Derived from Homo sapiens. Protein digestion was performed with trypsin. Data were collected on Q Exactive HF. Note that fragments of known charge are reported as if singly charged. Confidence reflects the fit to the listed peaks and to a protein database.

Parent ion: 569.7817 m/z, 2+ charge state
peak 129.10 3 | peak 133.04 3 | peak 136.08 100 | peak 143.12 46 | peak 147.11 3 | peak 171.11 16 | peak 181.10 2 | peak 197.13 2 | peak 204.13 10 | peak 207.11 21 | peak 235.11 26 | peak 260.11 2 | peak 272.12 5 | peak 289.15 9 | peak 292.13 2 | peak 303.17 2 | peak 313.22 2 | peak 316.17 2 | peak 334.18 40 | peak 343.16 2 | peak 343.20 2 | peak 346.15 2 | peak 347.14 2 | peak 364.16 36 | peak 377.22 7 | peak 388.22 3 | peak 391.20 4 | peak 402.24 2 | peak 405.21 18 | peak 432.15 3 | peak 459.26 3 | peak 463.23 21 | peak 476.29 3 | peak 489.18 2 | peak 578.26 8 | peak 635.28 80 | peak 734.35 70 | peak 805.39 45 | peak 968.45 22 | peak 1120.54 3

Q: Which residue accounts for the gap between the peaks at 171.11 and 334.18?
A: The gap amounts to 163.07; the matching residue is tyrosine (Y) at residue mass 163.06.

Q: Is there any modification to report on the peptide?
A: Yes, the peptide bears carbamidomethylation on C9.

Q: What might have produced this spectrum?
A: GIYAVGDVC[Carbamidomethyl]GK, probability 0.99

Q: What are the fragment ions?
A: 129.10 -> y1-H2O, 133.04 -> immonium C(cam), 136.08 -> immonium Y, 143.12 -> a2, 147.11 -> y1, 171.11 -> b2, 204.13 -> y2, 207.11 -> int. YA-CO, 235.11 -> int. YA, 260.11 -> int. VC[Carbamidomethyl], 272.12 -> int. VGD, 316.17 -> b3-H2O, 334.18 -> b3, 343.16 -> int. AVGD, 346.15 -> y3-H2O, 347.14 -> y3-NH3, 364.16 -> y3, 377.22 -> a4, 391.20 -> int. YAVG, 405.21 -> b4, 432.15 -> int. GDVC[Carbamidomethyl], 463.23 -> y4, 578.26 -> y5, 635.28 -> y6, 734.35 -> y7, 805.39 -> y8, 968.45 -> y9

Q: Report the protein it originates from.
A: Glutathione reductase, mitochondrial (GSR, P00390), residues 369 to 379.